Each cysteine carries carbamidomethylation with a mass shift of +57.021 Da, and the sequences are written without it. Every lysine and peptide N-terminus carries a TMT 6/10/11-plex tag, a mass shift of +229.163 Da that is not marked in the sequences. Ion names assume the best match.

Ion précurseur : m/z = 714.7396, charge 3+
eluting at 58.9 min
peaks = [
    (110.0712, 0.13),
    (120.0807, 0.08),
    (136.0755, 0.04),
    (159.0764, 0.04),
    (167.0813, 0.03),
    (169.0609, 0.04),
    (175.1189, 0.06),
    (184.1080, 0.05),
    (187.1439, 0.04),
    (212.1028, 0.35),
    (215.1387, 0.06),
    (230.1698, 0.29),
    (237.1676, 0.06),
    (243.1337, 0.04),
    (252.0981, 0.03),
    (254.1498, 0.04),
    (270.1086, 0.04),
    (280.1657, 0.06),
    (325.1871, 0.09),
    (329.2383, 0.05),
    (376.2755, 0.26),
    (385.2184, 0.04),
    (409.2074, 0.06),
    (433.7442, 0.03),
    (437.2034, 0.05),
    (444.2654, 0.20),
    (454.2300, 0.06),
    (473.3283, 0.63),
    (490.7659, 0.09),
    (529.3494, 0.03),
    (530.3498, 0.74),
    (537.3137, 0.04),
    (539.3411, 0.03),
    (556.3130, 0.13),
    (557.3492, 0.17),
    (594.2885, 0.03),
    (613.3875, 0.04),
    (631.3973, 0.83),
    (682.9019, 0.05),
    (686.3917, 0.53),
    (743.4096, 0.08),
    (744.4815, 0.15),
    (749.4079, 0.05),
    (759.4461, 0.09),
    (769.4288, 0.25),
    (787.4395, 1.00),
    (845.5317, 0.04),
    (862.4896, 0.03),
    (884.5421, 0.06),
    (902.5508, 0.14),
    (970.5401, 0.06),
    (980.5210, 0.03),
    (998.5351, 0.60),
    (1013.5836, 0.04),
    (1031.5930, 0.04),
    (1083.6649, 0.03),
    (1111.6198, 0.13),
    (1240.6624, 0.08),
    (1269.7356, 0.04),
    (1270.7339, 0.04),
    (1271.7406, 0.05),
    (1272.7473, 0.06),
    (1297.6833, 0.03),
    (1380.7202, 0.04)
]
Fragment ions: [(159.0764, "int(GT)"), (184.1080, "int(PN-CO)"), (187.1439, "int(TL-CO)"), (212.1028, "int(PN)"), (215.1387, "int(TL)"), (230.1698, "tag ion"), (237.1676, "y2++"), (243.1337, "int(IE)"), (325.1871, "int(PNL)"), (329.2383, "b1"), (376.2755, "y1"), (444.2654, "b2"), (454.2300, "int(PNLE)"), (473.3283, "y2"), (529.3494, "a3"), (530.3498, "y3"), (539.3411, "b3-H2O"), (557.3492, "b3"), (613.3875, "y4-H2O"), (631.3973, "y4"), (686.3917, "b4"), (744.4815, "y5"), (759.4461, "a5"), (769.4288, "b5-H2O"), (787.4395, "b5"), (845.5317, "y6"), (884.5421, "y7-H2O"), (902.5508, "y7"), (970.5401, "a7"), (980.5210, "b7-H2O"), (998.5351, "b7"), (1013.5836, "y8-H2O"), (1031.5930, "y8"), (1111.6198, "b8"), (1240.6624, "b9"), (1297.6833, "b10"), (1380.7202, "b11-H2O")]
Matches:
  VDIETPNLEGTLTGPK - 99%
Modified residues: only the fixed ones
Molecular formula: C89[13C]8H162N20[15N]2O31
Calculated mass: 2141.1985 Da
Error: -0.7 ppm
Bond coverage: 14 of 15
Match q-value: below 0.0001
Source protein: AHNAK nucleoprotein (Ahnak, E9Q616)
Protein positions: 547-562
Observed mass: 2141.197 Da
Order taken from the database: P6-N7

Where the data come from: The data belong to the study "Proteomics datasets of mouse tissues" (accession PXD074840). Organism(s): Mus musculus. Conditions of this sample: strain: C57BL/6N; sex: male and female mixed in TMT set. Cleavage enzyme: trypsin. The instrument in this experiment was Orbitrap Exploris 240; ions were fragmented by HCD.